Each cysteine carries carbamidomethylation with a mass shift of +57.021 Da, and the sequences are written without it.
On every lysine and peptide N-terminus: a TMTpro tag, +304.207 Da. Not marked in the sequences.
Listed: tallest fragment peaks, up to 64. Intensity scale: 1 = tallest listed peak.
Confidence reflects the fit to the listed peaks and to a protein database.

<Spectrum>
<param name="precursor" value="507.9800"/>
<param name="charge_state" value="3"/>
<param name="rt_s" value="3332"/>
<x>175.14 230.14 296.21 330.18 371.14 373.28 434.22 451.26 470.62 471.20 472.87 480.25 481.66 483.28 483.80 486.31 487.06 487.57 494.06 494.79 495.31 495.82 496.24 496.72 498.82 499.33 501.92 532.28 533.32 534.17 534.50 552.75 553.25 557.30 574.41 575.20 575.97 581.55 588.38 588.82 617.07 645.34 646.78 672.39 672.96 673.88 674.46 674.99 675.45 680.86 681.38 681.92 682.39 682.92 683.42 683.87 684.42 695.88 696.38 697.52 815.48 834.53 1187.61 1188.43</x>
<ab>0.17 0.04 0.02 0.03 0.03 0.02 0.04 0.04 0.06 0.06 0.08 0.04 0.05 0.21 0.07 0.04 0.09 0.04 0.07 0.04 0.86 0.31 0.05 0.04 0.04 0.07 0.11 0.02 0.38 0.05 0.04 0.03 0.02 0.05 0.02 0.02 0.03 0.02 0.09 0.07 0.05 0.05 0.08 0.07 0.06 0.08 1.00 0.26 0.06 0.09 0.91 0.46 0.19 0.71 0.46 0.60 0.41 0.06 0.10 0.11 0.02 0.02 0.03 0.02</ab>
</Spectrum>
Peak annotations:
mz,ion
175.14,y1 +R
557.30,y5
495.31,y6²⁺ +K
552.75,y7²⁺ +D
533.32,b2 +LD
483.28,b3²⁺ +K
588.38,b5²⁺ +PL
617.07,b6²⁺ +G
674.46,b7²⁺ +D
330.18,y3-NH3
501.92,p-H2O³⁺
534.17,b2 13C
Shortlist:
* LDKPLGDR | 0.99
Molecular formula: C55[13C]14H118N14[15N]4O19 | Calculated monoisotopic mass: 1520.9172 Da | Precursor error: +0.7 ppm | Explained intensity: 32% | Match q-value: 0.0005 | Neutral mass: 1520.918 Da | Residues the ladder does not order: P4-L5

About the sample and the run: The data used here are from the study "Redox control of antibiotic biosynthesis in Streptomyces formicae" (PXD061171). Organism(s): Streptomyces formicae. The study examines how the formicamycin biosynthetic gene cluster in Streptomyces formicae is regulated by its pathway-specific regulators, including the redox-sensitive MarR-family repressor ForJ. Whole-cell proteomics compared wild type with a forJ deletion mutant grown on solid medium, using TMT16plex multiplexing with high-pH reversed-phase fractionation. Sample conditions: material: whole-cell biomass; medium: SFM agar; time: 5 days growth. The digesting enzyme was trypsin. Run on Orbitrap Eclipse, fragmented with CID. Low-resolution MS/MS; allow 0.5 m/z on fragment masses.